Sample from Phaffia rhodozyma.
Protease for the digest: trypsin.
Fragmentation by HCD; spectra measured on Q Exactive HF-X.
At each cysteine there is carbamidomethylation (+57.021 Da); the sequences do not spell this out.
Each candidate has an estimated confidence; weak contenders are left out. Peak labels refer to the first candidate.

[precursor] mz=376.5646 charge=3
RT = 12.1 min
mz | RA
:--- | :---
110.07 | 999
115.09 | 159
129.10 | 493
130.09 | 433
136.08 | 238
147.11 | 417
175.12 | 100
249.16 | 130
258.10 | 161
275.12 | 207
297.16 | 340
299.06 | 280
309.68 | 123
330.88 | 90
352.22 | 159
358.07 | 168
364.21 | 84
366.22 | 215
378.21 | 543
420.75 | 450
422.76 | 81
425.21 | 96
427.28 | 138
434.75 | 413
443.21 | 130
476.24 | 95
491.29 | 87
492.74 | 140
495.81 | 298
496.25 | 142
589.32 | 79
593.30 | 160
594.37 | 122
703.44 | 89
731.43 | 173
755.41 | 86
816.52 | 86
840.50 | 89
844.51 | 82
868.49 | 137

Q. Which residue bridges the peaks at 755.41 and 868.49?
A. The distance between the peaks is 113.08, which fits the residue mass of leucine or isoleucine (L/I), 113.08.

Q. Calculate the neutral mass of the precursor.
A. 1126.672 Da = 3 × (m/z − 1.00728).

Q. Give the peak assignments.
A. 147.11 (y_1 +K); 427.28 (y_7++); 495.81 (y_8++ +H); 330.88 (y_8+++); 275.12 (b_2 +HH); 755.41 (b_6); 378.21 (b_6++); 868.49 (b_7 +L); 434.75 (b_7++); 491.29 (b_8++ +I); 129.10 (y_1-H2O); 130.09 (y_1-NH3); 840.50 (a_7); 110.07 (immonium H)

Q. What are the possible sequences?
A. HHVRPQLIK (confident, 99%)